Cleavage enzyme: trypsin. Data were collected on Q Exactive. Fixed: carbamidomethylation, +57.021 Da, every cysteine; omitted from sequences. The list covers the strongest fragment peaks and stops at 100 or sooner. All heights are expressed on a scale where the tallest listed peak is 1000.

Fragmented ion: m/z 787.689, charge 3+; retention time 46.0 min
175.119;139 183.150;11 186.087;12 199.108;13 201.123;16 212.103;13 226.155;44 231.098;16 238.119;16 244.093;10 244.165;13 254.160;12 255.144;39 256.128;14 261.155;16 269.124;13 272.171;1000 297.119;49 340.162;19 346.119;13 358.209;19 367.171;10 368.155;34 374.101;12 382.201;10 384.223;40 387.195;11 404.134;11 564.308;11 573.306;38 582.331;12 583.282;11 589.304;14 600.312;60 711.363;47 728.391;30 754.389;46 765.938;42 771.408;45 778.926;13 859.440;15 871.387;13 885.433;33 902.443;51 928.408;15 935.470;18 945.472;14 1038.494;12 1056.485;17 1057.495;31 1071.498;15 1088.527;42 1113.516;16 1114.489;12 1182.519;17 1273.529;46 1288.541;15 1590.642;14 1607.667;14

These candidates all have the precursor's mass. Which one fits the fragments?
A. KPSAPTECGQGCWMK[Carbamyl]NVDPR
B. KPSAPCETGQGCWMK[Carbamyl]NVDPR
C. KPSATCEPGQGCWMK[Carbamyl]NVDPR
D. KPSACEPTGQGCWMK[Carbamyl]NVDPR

Option A. b and y ions matched: 17 for A, 15 for B, 15 for C and 15 for D.

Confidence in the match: fairly high
Annotation: 175.119 [y1] | 272.171 [y2] | 387.195 [y3] | 600.312 [y5] | 771.408 [y6] | 902.443 [y7] | 1088.527 [y8] | 226.155 [b2] | 384.223 [b4] | 582.331 [b6] | 711.363 [b7] | 871.387 [b8] | 928.408 [b9] | 1056.485 [b10] | 1113.516 [b11] | 1273.529 [b12] | 1590.642 [b14] | 254.160 [y2-H2O] | 255.144 [y2-NH3] | 583.282 [y5-NH3] | 754.389 [y6-NH3] | 885.433 [y7-NH3] | 1071.498 [y8-NH3] | 1288.541 [y10-NH3] | 564.308 [b6-H2O] | 186.087 [int. GQ] | 199.108 [int. PT] | 231.098 [int. TE] | 238.119 [int. PSA-H2O] | 256.128 [int. PSA] | 346.119 [int. CGQ]